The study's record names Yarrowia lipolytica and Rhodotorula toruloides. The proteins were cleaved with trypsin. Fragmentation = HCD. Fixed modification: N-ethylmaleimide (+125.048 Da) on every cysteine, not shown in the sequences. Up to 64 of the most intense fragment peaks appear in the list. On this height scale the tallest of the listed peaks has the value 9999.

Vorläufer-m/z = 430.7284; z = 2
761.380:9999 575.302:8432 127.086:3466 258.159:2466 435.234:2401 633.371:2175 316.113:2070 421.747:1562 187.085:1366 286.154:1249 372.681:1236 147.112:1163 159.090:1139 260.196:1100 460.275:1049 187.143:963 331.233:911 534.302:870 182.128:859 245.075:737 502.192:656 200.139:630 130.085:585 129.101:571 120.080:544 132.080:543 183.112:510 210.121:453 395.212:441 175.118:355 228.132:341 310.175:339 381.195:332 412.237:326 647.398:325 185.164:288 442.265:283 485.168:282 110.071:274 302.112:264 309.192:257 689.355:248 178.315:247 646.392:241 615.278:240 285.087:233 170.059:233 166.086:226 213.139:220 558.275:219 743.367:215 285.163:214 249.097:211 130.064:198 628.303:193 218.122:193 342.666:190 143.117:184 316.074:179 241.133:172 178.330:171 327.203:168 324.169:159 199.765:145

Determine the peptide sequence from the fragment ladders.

Precursor at m/z 430.7284 and 2+, hence neutral mass 859.442 Da.

The y-ion series, read from the C-terminus, with a start of 19.018 (water plus a proton):
y1 147.112: +128.094 = K
y2 260.196: +113.084 = L/I
y3 331.233: +71.037 = A
y4 460.275: +129.042 = E
y5 575.302: +115.027 = D
y6 761.380: +186.078 = W
The whole peptide (MH+) lies 99.07 above the last y ion, matching V

The matched peptide is VWDEALK, calculated mass 859.444 Da. The ladders do not distinguish L from I.

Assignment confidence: secure
Annotated peaks: 129.101 (y1-H2O) | 130.085 (y1-NH3) | 147.112 (y1) | 159.090 (W immonium) | 245.075 (DE internal) | 258.159 (a2) | 260.196 (y2) | 286.154 (b2) | 302.112 (WD internal) | 316.113 (DEA internal) | 331.233 (y3) | 372.681 (y6-NH3^2) | 381.195 (y6^2) | 442.265 (y4-H2O) | 460.275 (y4) | 502.192 (WDEA internal) | 558.275 (y5-NH3) | 575.302 (y5) | 743.367 (y6-H2O) | 761.380 (y6)